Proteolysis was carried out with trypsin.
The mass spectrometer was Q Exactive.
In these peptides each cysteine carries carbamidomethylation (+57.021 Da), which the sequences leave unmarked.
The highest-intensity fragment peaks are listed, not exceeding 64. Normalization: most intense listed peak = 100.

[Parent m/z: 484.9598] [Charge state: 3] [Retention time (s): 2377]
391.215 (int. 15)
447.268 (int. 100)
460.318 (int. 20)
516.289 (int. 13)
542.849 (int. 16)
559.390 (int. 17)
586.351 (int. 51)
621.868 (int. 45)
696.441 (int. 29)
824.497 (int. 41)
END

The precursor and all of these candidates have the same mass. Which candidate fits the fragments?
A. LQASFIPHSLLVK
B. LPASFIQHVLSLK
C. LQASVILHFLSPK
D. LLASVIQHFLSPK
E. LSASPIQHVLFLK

Answer: B
Matched b and y ions per candidate: 2 for A, 7 for B, 0 for C, 0 for D and 0 for E.

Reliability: 0.99
Peak annotations: y12+++ = 447.27; y4+ = 460.32; b5+ = 516.29; y5+ = 559.39; y10++ = 586.35; y11++ = 621.87; y6+ = 696.44; y7+ = 824.50